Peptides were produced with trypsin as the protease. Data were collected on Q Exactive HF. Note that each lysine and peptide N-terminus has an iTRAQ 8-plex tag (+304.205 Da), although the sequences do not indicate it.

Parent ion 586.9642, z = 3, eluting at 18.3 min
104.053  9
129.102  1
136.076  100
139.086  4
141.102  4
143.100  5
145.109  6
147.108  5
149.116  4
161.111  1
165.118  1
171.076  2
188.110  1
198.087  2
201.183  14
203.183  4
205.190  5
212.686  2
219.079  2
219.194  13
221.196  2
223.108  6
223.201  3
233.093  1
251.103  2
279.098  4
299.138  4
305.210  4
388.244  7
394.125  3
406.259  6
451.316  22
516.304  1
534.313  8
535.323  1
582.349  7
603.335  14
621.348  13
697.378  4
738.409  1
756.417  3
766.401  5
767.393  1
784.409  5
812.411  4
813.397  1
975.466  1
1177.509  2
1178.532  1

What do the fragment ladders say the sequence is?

The precursor ion (m/z 586.9642, charge 3+) has a neutral mass of 1757.871 Da.

y ions in order from the C-terminus, measured from water plus a proton (19.018):
y1 451.316: +432.298 = K(+304.21)
y2 582.349: +131.033 = M
y3 697.378: +115.029 = D
y4 812.411: +115.033 = D
y5 975.466: +163.055 = Y
Mass difference, last y ion to MH+: 783.41 = an open gap

b series | from N-terminus | start H+ (1.007):
b1 406.259: +405.252 = T with the terminal +304.21
b2 534.313: +128.054 = Q
b3 621.348: +87.035 = S
b4 784.409: +163.061 = Y
b ion 1177.509: +393.100 = an open gap
MH+ less water exceeds the last b ion by 563.36, corresponding to possibly K(+304.21) + M

The peptide assignment is TQSYYDDMK, for which the calculated mass is 1757.876 Da.

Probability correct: 99%
Peaks accounted for:
- y1, 451.316
- y2, 582.349
- y3, 697.378
- y4, 812.411
- y5, 975.466
- b1, 406.259
- b2, 534.313
- b3, 621.348
- b4, 784.409
- b7, 1177.509
- b2-18, 516.304
- b3-18, 603.335
- b4-18, 766.401
- b4-17, 767.393
- a4, 756.417
- internal YD, 279.098
- Imm-M, 104.053
- Imm-Y, 136.076
- whole tag, 305.210